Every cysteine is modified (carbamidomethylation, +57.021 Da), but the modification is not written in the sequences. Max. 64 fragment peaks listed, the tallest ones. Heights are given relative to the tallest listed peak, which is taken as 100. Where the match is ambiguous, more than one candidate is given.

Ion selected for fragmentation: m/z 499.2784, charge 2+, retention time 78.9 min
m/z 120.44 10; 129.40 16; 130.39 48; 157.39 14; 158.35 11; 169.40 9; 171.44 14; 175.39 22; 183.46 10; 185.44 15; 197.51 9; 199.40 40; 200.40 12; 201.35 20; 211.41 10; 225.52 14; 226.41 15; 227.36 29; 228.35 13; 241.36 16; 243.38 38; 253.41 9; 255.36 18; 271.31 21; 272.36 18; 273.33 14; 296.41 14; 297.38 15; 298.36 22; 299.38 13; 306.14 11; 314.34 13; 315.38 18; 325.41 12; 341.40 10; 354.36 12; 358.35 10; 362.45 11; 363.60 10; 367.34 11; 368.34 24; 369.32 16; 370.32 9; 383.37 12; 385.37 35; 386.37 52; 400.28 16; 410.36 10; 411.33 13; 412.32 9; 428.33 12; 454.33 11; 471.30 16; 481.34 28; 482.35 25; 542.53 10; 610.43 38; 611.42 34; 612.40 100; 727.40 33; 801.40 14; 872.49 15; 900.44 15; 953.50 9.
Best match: (+26)-MLDPNLLR (0.75); other (0.25)
Observed mass: 996.542 Da
Annotated peaks:
  175.39 y1
  612.40 y5
  727.40 y6
  271.31 b2
  386.37 b3
  383.37 y3-H2O
  253.41 b2-H2O
  368.34 b3-H2O
  130.39 a1
  243.38 a2
  358.35 a3

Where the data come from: The analysed material came from Salmonella phage SPN3US. The sample: material: cells; medium: M9CA medium with glucose. Proteins were cut into peptides with trypsin. Mass spectrometer: Orbitrap Fusion Lumos. Low-resolution MS/MS; allow 0.5 m/z on fragment masses.